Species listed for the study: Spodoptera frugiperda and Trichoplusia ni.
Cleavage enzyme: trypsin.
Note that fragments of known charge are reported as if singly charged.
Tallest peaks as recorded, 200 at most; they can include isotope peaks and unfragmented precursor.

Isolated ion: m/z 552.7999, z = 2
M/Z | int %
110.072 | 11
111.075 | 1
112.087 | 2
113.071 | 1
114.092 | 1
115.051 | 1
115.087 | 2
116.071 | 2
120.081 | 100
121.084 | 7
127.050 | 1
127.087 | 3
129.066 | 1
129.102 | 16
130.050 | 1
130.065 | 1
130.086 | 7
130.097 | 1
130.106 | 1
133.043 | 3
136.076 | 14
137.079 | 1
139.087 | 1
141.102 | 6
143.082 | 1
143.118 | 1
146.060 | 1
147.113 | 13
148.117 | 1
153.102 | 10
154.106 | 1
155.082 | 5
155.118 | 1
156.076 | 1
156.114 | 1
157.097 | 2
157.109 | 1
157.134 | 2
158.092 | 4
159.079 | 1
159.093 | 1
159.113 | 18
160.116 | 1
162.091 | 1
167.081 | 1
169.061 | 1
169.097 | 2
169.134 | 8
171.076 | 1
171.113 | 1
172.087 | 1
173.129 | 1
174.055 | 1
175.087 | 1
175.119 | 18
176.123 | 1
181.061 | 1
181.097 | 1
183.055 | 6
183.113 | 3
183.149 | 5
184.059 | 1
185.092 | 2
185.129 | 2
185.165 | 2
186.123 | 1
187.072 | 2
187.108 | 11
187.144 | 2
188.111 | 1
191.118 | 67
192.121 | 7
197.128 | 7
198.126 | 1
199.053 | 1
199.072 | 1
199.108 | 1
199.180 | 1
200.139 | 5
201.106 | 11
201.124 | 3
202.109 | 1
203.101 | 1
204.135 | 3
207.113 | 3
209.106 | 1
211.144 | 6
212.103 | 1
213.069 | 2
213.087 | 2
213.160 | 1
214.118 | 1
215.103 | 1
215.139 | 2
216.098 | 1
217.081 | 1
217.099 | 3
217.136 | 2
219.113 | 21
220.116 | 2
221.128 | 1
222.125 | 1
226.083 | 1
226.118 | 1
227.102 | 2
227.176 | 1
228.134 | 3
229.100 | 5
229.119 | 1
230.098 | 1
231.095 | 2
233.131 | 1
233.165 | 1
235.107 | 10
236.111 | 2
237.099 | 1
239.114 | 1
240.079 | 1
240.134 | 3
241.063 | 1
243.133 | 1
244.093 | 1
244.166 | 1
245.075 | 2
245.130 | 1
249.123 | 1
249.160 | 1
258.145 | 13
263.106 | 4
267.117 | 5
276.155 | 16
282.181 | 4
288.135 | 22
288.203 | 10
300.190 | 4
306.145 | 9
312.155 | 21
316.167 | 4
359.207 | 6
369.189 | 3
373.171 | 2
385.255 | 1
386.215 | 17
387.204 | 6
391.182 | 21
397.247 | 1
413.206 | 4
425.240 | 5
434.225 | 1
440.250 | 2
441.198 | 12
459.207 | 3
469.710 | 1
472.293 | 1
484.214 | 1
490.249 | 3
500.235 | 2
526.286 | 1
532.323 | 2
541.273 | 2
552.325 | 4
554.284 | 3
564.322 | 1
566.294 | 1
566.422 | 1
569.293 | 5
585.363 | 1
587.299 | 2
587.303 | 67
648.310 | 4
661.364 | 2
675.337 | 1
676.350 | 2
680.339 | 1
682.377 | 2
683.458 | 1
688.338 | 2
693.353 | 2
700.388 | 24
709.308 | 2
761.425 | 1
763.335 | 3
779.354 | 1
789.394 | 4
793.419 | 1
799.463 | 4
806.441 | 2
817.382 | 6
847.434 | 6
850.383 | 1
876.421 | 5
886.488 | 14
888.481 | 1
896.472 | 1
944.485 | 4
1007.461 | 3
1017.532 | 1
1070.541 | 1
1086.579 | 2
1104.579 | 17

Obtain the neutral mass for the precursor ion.
Mass (neutral) 1103.585 Da, computed as (m/z − 1.00728) × 2.

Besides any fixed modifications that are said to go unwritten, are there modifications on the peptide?
No, none to report.

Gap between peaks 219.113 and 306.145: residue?
The residue mass of serine (S) is 87.032, which matches the gap of 87.032.

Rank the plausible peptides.
#1 AFSVLPVDEK, probability 99%

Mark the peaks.
F immonium (120.081), y5 (587.303), a2 (191.118), y6 (700.388), b3-H2O (288.135), b2 (219.113), internal PVD (312.155), y3 (391.182), internal SV-CO (159.113), y2 (276.155), y1-H2O (129.102), y8 (886.488), y2-H2O (258.145), y1 (147.113), internal PVDE (441.198), internal SV (187.108), internal FS (235.107), b3 (306.145), internal PV-CO (169.134), internal PV (197.128), a2 13C (192.121), y1-NH3 (130.086), F immonium 13C (121.084), b4-H2O (387.204), internal LP (211.144), y5-H2O (569.293), internal LP-CO (183.149), internal LPVD (425.240), internal SVL (300.190), y7 (799.463), internal SVL-H2O (282.181), y4 (490.249), internal FS-CO (207.113), internal FS-H2O (217.099), internal VL-CO (185.165), y6-H2O (682.377), b2 13C (220.116), internal DE (245.075), internal SV-H2O (169.097), y3-H2O (373.171), internal FS 13C (236.111), internal VL (213.160), internal SVLP (397.247), internal VD (215.103), internal SV 13C (188.111), internal DE-CO (217.081), internal SV-CO 13C (160.116), y1 13C (148.117)

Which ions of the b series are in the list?
b2 and b3.